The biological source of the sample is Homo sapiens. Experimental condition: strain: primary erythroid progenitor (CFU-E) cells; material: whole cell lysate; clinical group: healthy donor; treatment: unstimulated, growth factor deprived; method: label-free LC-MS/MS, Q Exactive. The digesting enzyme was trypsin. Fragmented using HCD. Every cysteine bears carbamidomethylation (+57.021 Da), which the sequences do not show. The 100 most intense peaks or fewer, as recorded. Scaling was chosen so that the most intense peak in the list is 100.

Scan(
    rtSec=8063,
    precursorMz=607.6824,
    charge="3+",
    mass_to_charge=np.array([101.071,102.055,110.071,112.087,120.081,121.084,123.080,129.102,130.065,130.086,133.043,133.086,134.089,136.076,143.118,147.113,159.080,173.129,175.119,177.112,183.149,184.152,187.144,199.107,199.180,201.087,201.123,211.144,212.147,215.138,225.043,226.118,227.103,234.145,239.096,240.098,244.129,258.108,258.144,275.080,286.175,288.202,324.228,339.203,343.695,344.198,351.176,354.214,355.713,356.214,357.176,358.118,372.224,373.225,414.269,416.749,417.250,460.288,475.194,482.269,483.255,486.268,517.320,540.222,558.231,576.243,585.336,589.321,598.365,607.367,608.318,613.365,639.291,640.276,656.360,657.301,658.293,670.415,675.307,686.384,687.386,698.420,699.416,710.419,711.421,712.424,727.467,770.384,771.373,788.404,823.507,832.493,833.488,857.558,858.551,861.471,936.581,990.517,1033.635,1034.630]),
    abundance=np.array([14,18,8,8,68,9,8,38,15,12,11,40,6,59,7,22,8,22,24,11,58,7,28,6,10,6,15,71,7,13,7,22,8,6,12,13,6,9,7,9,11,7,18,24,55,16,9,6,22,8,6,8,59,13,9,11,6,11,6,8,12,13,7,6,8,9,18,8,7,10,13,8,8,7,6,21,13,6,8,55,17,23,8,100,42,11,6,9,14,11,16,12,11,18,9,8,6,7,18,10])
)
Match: SLCNTVIPIIPLQPQK (very strong, 99%)
PTMs: only the fixed ones | Intensity explained: 39% | Observed mass: 1820.025 Da | Residues the ladder does not order: S1-L2, C3-N4, L12-Q13, P14-Q15
What each peak is:
101.071  imm Q
129.102  y1-H2O
130.086  y1-NH3
133.043  imm C(cam)
147.113  y1
173.129  a2
201.123  b2
258.144  y2-NH3
324.228  internal IPI
339.203  internal PLQ
354.214  y3-H2O
355.713  y6^2
356.214  y6^2 iso1
372.224  y3
373.225  y3 iso1
460.288  y8-NH3^2
475.194  b4
482.269  y4-H2O
483.255  y4-NH3
517.320  y9^2
558.231  b5-H2O
576.243  b5
613.365  y5
657.301  b6-H2O
658.293  b6-NH3
675.307  b6
710.419  y6
711.421  y6 iso1
712.424  y6 iso2
770.384  b7-H2O
771.373  b7-NH3
788.404  b7
823.507  y7
936.581  y8
1033.635  y9
1034.630  y9 iso1